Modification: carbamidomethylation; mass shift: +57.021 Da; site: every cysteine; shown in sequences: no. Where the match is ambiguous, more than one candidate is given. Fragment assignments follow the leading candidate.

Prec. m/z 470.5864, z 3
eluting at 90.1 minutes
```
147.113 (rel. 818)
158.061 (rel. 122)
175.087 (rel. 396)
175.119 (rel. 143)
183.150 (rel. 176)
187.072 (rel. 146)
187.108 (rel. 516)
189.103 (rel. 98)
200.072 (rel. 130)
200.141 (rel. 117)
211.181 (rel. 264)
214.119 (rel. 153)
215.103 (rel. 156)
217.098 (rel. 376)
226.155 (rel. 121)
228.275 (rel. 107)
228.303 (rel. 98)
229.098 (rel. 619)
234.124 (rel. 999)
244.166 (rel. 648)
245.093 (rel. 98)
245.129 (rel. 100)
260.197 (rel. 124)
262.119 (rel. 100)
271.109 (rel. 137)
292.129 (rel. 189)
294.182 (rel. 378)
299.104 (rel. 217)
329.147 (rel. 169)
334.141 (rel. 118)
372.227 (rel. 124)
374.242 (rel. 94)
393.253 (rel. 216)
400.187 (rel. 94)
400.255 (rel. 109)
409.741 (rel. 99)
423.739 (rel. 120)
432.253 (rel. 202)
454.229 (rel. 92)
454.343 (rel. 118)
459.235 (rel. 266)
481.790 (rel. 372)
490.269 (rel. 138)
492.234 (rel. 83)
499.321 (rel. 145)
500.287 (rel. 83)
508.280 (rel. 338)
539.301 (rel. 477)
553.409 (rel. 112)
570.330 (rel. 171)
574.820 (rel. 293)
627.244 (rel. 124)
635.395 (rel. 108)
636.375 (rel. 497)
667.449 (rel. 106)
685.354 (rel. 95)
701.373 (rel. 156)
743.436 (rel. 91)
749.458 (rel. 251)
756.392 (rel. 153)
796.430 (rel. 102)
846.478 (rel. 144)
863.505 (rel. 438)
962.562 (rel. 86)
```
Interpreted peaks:
| m/z | ion |
|---|---|
| 147.11 | y1 |
| 294.18 | y2 |
| 393.25 | y3 |
| 508.28 | y4 |
| 636.38 | y5 |
| 749.46 | y6 |
| 863.51 | y7 |
| 432.25 | y7²⁺ |
| 962.56 | y8 |
| 481.79 | y8²⁺ |
| 539.30 | y9²⁺ |
| 574.82 | y10²⁺ |
| 262.12 | b2 |
| 490.27 | y4-H2O |
| 846.48 | y7-NH3 |
| 423.74 | y7-NH3²⁺ |
| 245.09 | b2-NH3 |
| 234.12 | a2 |
| 187.07 | internal AD |
| 187.11 | internal DV-CO |
| 214.12 | internal VN |
| 215.10 | internal DV |
| 329.15 | internal DVN |
| 334.14 | internal FAD |
| 400.19 | internal ADVN |
Call: NFADVNLKDVFK (99%)
Chemical formula: C65H100N16O19; Theoretical neutral mass: 1408.7351 Da; Error: +1.6 ppm; Intensity explained: 53%; Bond coverage: 10 of 11; Protein: Serpin-5 (692688, Q6Q2D5); Protein positions: 260-271; Organism: Bombyx mori; Precursor neutral mass: 1408.737 Da

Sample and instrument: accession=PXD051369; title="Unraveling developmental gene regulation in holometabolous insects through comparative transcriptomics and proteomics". Sample organism: Bombyx mori. Recorded for this sample: material: whole animal; time: pupa, day 3 post-pupation; stage: pupa. Cleaved with trypsin. Spectra were recorded on Orbitrap Exploris 480 using HCD fragmentation.